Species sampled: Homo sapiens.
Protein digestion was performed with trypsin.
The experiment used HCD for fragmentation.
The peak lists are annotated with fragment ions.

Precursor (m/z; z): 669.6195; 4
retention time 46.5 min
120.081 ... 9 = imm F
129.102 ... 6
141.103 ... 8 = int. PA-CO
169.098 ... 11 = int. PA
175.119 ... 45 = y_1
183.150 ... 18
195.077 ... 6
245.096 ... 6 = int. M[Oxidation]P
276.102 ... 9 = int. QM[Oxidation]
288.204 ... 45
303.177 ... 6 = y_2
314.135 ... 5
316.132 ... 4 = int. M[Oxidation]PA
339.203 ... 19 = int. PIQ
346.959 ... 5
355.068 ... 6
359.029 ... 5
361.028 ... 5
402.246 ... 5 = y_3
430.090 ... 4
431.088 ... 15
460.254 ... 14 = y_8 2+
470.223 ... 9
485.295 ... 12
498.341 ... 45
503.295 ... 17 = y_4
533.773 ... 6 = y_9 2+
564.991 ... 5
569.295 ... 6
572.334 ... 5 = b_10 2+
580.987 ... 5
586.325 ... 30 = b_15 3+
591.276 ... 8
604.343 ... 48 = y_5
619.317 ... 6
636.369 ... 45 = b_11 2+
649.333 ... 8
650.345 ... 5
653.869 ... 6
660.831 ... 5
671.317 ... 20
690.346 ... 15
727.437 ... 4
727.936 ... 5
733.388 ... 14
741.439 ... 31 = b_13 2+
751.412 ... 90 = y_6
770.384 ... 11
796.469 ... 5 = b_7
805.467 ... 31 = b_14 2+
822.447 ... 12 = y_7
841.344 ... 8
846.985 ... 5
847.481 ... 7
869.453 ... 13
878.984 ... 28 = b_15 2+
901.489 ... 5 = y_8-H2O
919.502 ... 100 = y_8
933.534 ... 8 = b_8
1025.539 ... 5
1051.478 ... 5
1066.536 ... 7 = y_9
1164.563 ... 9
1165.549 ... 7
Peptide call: KPVFQPVHPIQPIQM[Oxidation]PAFTTVQR [0.99]
Molecular formula: C124H195N33O31S | Precursor error: +2.7 ppm | Cleavages seen: 14 of 22 | Protein's organism: Homo sapiens | Precursor neutral mass: 2674.449 Da | Order taken from the database: K1-V7, P9-I10, P12-I13